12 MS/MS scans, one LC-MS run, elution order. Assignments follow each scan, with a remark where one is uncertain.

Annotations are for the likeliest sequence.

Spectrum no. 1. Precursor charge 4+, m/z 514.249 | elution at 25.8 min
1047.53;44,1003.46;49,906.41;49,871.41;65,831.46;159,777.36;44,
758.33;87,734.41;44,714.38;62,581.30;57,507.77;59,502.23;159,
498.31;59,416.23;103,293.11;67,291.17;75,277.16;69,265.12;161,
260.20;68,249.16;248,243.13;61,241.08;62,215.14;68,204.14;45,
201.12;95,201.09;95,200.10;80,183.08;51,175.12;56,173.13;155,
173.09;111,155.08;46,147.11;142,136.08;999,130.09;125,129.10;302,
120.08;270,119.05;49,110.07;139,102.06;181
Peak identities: y1 at 147.11; y2 at 260.20; y4 at 498.31; y6 at 714.38; y9 2+ at 507.77; y10 2+ at 581.30; b2 at 277.16; y1-H2O at 129.10; y1-NH3 at 130.09; a2 at 249.16; int(AE-CO) at 173.09; int(AE-H2O) at 183.08; int(AE) at 201.09; Imm-E at 102.06; Imm-H at 110.07; Imm-F at 120.08; Imm-Y at 136.08
Likeliest peptide: YLAEEEGTFGDKTDTHLK (fairly high)
Bonds covered: 7 of 17

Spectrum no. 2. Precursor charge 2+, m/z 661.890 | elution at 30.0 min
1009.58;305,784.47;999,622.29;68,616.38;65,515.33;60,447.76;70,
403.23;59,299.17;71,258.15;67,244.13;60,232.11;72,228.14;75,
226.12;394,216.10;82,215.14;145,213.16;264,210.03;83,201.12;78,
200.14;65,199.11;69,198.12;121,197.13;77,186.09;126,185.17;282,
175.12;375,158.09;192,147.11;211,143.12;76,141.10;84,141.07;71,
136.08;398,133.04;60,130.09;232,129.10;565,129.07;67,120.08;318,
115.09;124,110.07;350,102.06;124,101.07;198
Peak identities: y1 at 175.12; y4 at 515.33; y5 at 616.38; y7 at 784.47; y9 at 1009.58; b2 at 213.16; y1-NH3 at 158.09; y8-H2O 2+ at 447.76; a2 at 185.17; Imm-Q at 101.07
Likeliest peptide: VLTPQPATIQVR (fairly high)
Bonds covered: 6 of 11

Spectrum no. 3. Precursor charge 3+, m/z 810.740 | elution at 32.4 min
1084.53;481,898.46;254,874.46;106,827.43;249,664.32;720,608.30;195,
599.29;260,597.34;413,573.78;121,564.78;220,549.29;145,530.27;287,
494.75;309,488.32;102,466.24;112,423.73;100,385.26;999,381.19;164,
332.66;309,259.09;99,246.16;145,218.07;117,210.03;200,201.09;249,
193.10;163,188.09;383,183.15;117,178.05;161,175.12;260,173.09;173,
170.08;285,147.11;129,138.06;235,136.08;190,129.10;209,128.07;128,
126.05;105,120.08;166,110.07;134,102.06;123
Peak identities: y1 at 175.12; y3 at 385.26; y5 at 597.34; y7 at 827.43; y8 at 898.46; y10 at 1084.53; b5 at 549.29; b6 at 664.32; b6 2+ at 332.66; b7 2+ at 381.19; b8 at 874.46; b9 2+ at 466.24; b10 2+ at 494.75; b11 2+ at 530.27; b12 2+ at 573.78; b12-H2O 2+ at 564.78; b13-H2O 2+ at 608.30; int(AT) at 173.09; int(EA) at 201.09; Imm-E at 102.06; Imm-H at 110.07
Likeliest peptide: RTGPHDPLGGASSLGEATEPDPLR (high)
Bonds covered: 14 of 23

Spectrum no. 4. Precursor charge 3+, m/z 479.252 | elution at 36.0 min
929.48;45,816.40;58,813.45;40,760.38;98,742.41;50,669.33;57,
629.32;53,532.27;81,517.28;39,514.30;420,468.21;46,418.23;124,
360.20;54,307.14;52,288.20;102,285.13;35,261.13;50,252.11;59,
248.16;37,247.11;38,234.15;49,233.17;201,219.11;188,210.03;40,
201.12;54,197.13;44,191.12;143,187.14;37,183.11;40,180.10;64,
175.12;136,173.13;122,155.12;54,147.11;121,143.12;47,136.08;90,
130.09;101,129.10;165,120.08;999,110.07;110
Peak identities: y1 at 147.11; y2 at 234.15; y4 at 418.23; y5 at 532.27; y6 at 669.33; y7 at 816.40; y8 at 929.48; y1-H2O at 129.10; y1-NH3 at 130.09; a2 at 233.17; int(M[Oxidation]V-CO) at 219.11; int(M[Oxidation]V) at 247.11; int(HN) at 252.11; int(LM[Oxidation]) at 261.13; int(FH) at 285.13; int(LM[Oxidation]V) at 360.20; Imm-H at 110.07; Imm-F at 120.08
Likeliest peptide: FLM[Oxidation]VLFHNPSSK (high)
Bonds covered: 7 of 11

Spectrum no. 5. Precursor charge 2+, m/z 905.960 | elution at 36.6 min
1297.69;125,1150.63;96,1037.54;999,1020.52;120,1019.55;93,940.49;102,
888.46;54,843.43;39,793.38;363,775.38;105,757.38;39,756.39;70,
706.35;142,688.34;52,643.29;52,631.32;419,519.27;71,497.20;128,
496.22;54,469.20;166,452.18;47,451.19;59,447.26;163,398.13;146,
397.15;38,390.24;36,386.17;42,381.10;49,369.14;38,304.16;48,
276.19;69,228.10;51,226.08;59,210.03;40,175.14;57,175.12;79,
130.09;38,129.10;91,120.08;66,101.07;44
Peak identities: y1 at 175.12; y2 at 304.16; y7 at 756.39; y8 at 843.43; y9 at 940.49; y10 at 1037.54; y10 2+ at 519.27; y11 at 1150.63; y12 at 1297.69; y10-NH3 at 1020.52; b2-NH3 at 226.08; b4-H2O at 397.15; b4-NH3 at 398.13; b5-H2O at 496.22; b5-NH3 at 497.20; b6-H2O at 643.29; a1 at 101.07; int(NN[Deamidated]GV) at 386.17; Imm-F at 120.08
Likeliest peptide: QNN[Deamidated]GVFLPPSPAVANER (medium); or QN[Deamidated]NGVFLPPSPAVANER (very low)
Same sequence; the site is what is uncertain.

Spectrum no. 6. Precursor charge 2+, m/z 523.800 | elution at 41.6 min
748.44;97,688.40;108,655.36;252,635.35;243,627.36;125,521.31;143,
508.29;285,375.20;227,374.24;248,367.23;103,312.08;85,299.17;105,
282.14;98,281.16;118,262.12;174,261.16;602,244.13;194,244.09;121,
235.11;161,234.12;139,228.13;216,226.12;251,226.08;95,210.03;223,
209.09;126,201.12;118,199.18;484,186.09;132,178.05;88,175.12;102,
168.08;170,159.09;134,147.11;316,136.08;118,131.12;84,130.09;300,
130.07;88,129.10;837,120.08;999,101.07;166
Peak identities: y1 at 147.11; y2 at 261.16; y3 at 374.24; y4 at 521.31; y5 at 635.35; y6 at 748.44; b2 at 186.09; b3 at 299.17; y1-H2O at 129.10; y1-NH3 at 130.09; y2-NH3 at 244.13; b2-H2O at 168.08; b3-H2O at 281.16; b3-NH3 at 282.14; b5-H2O at 508.29; b6-H2O at 655.36; a1 at 101.07; int(IN) at 228.13; int(NF-CO) at 234.12; int(NF) at 262.12; int(INF) at 375.20; Imm-F at 120.08
Likeliest peptide: QGLINFLNK (fairly high)
Bonds covered: 7 of 8

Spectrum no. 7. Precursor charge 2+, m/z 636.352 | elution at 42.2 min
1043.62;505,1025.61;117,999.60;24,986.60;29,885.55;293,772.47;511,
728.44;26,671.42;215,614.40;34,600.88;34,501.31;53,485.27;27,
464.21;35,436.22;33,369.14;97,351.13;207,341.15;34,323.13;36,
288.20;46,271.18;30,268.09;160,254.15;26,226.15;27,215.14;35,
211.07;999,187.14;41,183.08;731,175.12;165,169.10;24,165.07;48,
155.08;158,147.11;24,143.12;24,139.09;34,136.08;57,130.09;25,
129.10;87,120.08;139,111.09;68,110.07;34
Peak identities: y1 at 175.12; y2 at 288.20; y4 at 501.31; y5 at 614.40; y6 at 671.42; y7 at 772.47; y8 at 885.55; y9 at 986.60; y10 at 1043.62; y2-NH3 at 271.18; y10-H2O at 1025.61; b2-H2O at 211.07; b3-H2O at 268.09; b4-H2O at 369.14; int(TI-CO) at 187.14; int(TI) at 215.14
Likeliest peptide: [Acetyl]-DAGTITGLNVLR (high)
Bonds covered: 9 of 11

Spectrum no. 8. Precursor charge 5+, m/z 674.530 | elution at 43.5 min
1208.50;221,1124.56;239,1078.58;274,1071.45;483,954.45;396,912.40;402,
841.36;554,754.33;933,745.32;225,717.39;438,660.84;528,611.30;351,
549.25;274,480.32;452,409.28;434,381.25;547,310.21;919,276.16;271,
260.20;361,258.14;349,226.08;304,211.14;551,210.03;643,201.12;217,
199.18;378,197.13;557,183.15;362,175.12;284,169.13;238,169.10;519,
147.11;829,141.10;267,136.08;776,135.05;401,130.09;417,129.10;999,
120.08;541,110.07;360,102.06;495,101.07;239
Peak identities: y1 at 147.11; y2 at 276.16; y5 at 549.25; y7 at 841.36; y9 at 1071.45; y10 at 1208.50; y13 2+ at 754.33; b2 at 197.13; b3 at 310.21; b4 at 409.28; b5 at 480.32; b12 2+ at 660.84; b13 2+ at 717.39; y1-H2O at 129.10; y1-NH3 at 130.09; y2-H2O at 258.14; y13-H2O 2+ at 745.32; a2 at 169.13; int(AP-CO) at 141.10; int(AP) at 169.10; int(PL-CO) at 183.15; int(PL) at 211.14; int(PLVA) at 381.25; Imm-E at 102.06; Imm-H at 110.07; Imm-Y at 136.08
Likeliest peptide: VPLVAPEDLRDDIIENAPTTHTEEYSGEEK isolated at M+1 (fairly high)
Bonds covered: 13 of 29

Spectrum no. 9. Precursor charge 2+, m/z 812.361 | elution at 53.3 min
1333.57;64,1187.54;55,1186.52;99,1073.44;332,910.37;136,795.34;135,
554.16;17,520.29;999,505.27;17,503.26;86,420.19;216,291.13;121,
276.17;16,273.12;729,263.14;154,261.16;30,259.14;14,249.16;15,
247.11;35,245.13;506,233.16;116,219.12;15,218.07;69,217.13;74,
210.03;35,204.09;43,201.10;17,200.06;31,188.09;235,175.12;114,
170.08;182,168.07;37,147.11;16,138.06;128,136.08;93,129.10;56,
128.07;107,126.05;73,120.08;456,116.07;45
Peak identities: y1 at 175.12; y2 at 276.17; y4 at 520.29; y6 at 795.34; y7 at 910.37; y8 at 1073.44; y9 at 1186.52; b2 at 291.13; y2-NH3 at 259.14; y4-NH3 at 503.26; b2-H2O at 273.12; b3-H2O at 420.19; a1 at 116.07; a2 at 263.14; int(PF-CO) at 217.13; int(FI-CO) at 233.16; int(PF) at 245.13; int(FI) at 261.16; int(YDC[Carbamidomethyl]D) at 554.16; Imm-F at 120.08; Imm-Y at 136.08
Likeliest peptide: [Acetyl]-TFFIYDC[Carbamidomethyl]DPFTR (high)
Bonds covered: 8 of 11

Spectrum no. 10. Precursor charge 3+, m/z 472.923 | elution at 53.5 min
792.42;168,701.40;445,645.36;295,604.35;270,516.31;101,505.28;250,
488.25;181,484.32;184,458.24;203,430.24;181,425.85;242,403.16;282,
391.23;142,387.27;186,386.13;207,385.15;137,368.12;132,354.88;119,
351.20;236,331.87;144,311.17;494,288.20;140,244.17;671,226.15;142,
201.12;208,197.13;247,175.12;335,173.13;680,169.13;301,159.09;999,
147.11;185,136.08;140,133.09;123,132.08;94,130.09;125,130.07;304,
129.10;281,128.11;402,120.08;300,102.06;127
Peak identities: y1 at 147.11; y2 at 244.17; y3 at 391.23; y4 at 505.28; y5 at 604.35; y6 at 701.40; y6 2+ at 351.20; b2 at 201.12; b4 at 488.25; y1-H2O at 129.10; y1-NH3 at 130.09; y2-H2O at 226.15; a2 at 173.13; int(PV-CO) at 169.13; int(PV) at 197.13; int(PVN) at 311.17; int(WTD-H2O) at 385.15; int(WTD) at 403.16; int(PVNF) at 458.24; Imm-F at 120.08; Imm-W at 159.09
Likeliest peptide: SLWTDIPVNFPK (high)
Bonds covered: 8 of 11

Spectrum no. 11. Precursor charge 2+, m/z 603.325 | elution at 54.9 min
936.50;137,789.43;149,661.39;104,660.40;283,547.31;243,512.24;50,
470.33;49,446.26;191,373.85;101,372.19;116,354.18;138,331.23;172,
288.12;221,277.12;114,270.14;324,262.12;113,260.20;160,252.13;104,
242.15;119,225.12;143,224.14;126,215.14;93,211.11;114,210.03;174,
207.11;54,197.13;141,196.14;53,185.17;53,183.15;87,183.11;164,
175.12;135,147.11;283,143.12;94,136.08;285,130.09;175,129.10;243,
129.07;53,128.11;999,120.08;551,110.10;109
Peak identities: y1 at 147.11; y2 at 260.20; y3 at 331.23; y4 at 446.26; y5 at 547.31; y6 at 660.40; y7 at 789.43; y8 at 936.50; b2 at 270.14; y1-H2O at 129.10; y1-NH3 at 130.09; b2-H2O at 252.13; a1 at 128.11; a2 at 242.15; int(LT-H2O) at 197.13; int(LT) at 215.14; int(NF) at 262.12; int(FE) at 277.12; int(TDA) at 288.12; Imm-F at 120.08
Likeliest peptide: [Acetyl]-LNFELTDALK (high)
Bonds covered: 8 of 9

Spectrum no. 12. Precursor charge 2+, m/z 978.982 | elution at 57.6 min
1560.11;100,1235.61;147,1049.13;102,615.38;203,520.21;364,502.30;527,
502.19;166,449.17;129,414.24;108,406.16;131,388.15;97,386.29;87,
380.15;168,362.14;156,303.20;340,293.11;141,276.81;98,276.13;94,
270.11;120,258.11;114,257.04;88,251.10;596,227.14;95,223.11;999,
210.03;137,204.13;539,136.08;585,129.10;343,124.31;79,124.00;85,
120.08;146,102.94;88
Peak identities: y2 at 204.13; y3 at 303.20; y5 at 502.30; y6 at 615.38; y11 at 1235.61; b2 at 251.10; b3 at 380.15; y1-H2O at 129.10; y4-NH3 at 414.24; b3-H2O at 362.14; b4-H2O at 449.17; b5-H2O at 520.21; a2 at 223.11; int(QE) at 258.11; int(FQ) at 276.13; int(YE) at 293.11; Imm-F at 120.08; Imm-Y at 136.08
Likeliest peptide: SYESALASFQEEIAQVGK (fairly high)
Bonds covered: 7 of 17

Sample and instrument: The origin of the sample is Homo sapiens. Proteins were subjected to digestion with trypsin. Acquired with HCD fragmentation.